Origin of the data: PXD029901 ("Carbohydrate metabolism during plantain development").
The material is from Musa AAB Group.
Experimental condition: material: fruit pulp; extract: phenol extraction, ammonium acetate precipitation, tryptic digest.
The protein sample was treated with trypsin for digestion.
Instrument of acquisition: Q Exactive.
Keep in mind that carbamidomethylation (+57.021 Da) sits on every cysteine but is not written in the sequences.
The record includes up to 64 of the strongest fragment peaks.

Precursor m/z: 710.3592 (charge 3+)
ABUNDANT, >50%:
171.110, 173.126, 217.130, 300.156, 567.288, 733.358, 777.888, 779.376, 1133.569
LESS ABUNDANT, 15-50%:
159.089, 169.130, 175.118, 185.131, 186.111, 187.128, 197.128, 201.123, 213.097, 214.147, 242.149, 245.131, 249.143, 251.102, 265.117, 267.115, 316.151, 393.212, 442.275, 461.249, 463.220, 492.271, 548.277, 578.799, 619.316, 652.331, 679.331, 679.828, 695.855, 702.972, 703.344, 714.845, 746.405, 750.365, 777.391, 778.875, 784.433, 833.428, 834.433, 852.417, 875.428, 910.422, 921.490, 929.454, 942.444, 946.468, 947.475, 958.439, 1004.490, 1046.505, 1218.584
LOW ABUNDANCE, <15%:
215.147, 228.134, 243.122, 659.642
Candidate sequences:
1. AVEYLYSGIPDHAEAAPVAR [secure]
Modified residues: none; Chemical formula: C96H145N25O30; Bonds covered: 12 of 19; Neutral mass: 2128.056 Da; Order not shown by the fragments: A1-V2, G8-I9, P10-D11, A13-A16, P17-V18
Annotated peaks:
- 171.110: b2
- 175.118: y1
- 300.156: b3
- 442.275: y4
- 461.249: y9^2
- 463.220: b4
- 567.288: y11^2
- 652.331: y13^2
- 695.855: y14^2
- 777.391: y15^2
- 777.888: y15^2 iso1
- 784.433: y8
- 921.490: y9
- 942.444: b18^2
- 1133.569: y11
Likely co-fragmented peptide: TVDVEELTVEER (2+, m/z 709.85): b2 201.123, b3 316.151, y6 746.405, y8 1004.490, y10 1218.584